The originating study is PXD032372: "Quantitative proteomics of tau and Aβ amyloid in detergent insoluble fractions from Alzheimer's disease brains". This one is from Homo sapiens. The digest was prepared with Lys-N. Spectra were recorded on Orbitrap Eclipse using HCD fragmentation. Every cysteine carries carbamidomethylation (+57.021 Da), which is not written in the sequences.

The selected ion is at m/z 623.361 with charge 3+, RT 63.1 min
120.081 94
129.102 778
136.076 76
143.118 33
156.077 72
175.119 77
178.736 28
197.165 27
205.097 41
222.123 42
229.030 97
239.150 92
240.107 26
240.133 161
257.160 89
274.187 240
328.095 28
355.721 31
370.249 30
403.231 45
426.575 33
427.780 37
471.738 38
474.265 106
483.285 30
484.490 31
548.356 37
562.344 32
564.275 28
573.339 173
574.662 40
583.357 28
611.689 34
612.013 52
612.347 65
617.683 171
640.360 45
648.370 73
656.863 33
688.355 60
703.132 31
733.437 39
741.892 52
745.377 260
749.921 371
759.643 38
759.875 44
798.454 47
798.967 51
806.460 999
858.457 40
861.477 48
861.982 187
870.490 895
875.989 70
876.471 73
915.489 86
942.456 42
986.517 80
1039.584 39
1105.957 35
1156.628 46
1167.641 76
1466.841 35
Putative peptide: KQISVRGLAGLGDVAEVR
P(correct): 99%
Calculated mass: 1867.0639 Da
Matched intensity: 65%
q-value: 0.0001
Source protein: Glycogen phosphorylase, brain form (PYGB, P11216)
Species: Homo sapiens
Order not shown by the fragments: S4-V5, G7-L8
Peak assignments:
- b(2)-H2O++, 120.081
- y(1), 175.119
- b(2)-H2O, 239.150
- b(2)-NH3, 240.133
- b(2), 257.160
- y(2), 274.187
- b(3), 370.249
- y(3), 403.231
- y(4), 474.265
- b(11)++, 562.344
- y(5), 573.339
- precursor-NH3+++, 617.683
- b(13)++, 648.370
- y(13)++, 656.863
- y(6), 688.355
- b(15)++, 733.437
- y(7), 745.377
- y(15)++, 749.921
- y(16)++, 806.460
- y(8), 858.457
- y(17)-H2O++, 861.477
- y(17)-NH3++, 861.982
- y(17)++, 870.490
- y(9), 915.489
- y(10), 986.517
- y(12), 1156.628